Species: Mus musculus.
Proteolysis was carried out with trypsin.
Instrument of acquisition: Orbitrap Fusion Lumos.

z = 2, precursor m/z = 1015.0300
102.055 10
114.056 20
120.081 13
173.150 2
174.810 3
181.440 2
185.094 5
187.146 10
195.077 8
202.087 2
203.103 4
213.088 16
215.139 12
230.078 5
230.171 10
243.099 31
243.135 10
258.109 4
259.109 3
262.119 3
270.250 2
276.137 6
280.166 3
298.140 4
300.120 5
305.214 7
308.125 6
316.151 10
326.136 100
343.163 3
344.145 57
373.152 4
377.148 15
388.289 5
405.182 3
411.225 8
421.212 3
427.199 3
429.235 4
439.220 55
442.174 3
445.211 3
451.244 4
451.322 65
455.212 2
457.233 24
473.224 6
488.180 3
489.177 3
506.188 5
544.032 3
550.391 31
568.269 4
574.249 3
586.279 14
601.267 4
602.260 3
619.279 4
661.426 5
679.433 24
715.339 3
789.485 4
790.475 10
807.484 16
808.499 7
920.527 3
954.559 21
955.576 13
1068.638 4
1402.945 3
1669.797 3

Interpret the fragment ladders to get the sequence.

Taking the precursor at m/z 1015.0300 with its charge of 2+, we get a neutral mass of 2028.045 Da.

y series, C-terminal end first, starting from the mass of water plus a proton (19.018):
y1 451.322: +432.304 = K(+304.21)
y2 550.391: +99.069 = V
y3 679.433: +129.042 = E
y4 807.484: +128.051 = Q
y5 954.559: +147.075 = F
Difference between MH+ and the last y ion: 1074.49 = a gap, not read here

The b-ion series, read from the N-terminus, with a start of 1.007 (one proton):
b1 114.056: +113.049 = A with the terminal +42.01
b2 243.099: +129.043 = E
b3 344.145: +101.046 = T
b4 457.233: +113.088 = L/I
b5 586.279: +129.046 = E

Given the precursor mass, the b ion at 586.279 and the y ion at 954.559 break bonds that are 489.22 apart: a gap, not read here

Putting the steps together: [+42.0106]-AETLE{489.22}FQEVK[+304.2071]. This is not a full sequence. L stands for leucine or isoleucine, which have the same mass.

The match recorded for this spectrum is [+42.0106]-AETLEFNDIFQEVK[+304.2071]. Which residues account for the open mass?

Gap 489.22 -> FNDI (489.222)
Its calculated mass is 2028.038 Da, and the precursor gives 2028.045.

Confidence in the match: 99%
Peak labels: 326.136 -> b3-H2O | 451.322 -> y1 | 344.145 -> b3 | 439.220 -> b4-H2O | 243.099 -> b2 | 550.391 -> y2 | 457.233 -> b4 | 679.433 -> y3 | 954.559 -> y5 | 114.056 -> b1 | 807.484 -> y4 | 377.148 -> internal FND | 586.279 -> b5 | 120.081 -> Imm-F | 215.139 -> internal TL | 790.475 -> y4-NH3 | 187.146 -> internal TL-CO | 243.135 -> internal LE | 102.055 -> Imm-E | 316.151 -> a3 | 305.214 -> intact tag | 276.137 -> internal FQ | 473.224 -> internal ETLE | 506.188 -> internal EFND | 661.426 -> y3-H2O | 230.078 -> internal ND | 429.235 -> a4 | 568.269 -> b5-H2O | 258.109 -> internal QE | 789.485 -> y4-H2O | 343.163 -> internal NDI | 715.339 -> b6-H2O | 405.182 -> internal FQE | 262.119 -> internal FN